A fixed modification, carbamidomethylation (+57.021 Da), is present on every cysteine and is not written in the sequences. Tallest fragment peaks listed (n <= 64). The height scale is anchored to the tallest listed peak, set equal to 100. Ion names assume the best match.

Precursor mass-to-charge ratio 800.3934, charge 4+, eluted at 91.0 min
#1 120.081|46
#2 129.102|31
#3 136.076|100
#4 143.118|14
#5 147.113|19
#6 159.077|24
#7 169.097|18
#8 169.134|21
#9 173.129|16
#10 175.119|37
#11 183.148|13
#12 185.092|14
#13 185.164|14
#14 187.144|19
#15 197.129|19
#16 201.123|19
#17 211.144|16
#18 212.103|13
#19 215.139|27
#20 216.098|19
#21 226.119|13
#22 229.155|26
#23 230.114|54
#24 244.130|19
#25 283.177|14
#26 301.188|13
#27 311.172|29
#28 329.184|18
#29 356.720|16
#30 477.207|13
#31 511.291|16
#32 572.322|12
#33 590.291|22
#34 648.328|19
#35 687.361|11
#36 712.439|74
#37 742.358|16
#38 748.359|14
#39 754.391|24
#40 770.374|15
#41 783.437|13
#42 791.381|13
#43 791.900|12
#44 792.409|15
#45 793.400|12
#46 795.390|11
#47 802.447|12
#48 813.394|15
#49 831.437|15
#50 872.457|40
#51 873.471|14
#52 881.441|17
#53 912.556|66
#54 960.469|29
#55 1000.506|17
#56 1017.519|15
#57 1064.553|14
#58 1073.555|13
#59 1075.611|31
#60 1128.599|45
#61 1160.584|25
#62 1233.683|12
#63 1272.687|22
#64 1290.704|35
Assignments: 120.081 = imm. F, 129.102 = y1-18, 136.076 = imm. Y, 147.113 = y1, 159.077 = b2, 212.103 = b3-18, 230.114 = b3, 301.188 = a4, 311.172 = b4-18, 329.184 = b4, 742.358 = y6, 748.359 = b8, 795.390 = y14^2, 813.394 = y7, 881.441 = y16^2, 960.469 = y8, 1073.555 = y9, 1160.584 = y10
Likeliest peptide: SAAVGYQAPTYSAAVTASDNLSIFAASYHHK (90%)
Formula: C143H212N38O46
Share of listed intensity explained: 34%
Cleavages seen: 12 of 30
Source protein: Mitochondrial porin (POR1, A0ABP0C614)
Position in protein: 166-196
Cleavage: one end was not made by the enzyme
Residues the ladder does not order: S1-A2, G5-A8, P9-V15, T16-A17, S18-L21, A26-H30

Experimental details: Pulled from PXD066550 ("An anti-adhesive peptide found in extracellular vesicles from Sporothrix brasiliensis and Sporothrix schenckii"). Source organism: Sporothrix sp. Proteolysis: trypsin. Peptides were fragmented with HCD and the spectra were recorded on Orbitrap Exploris 480.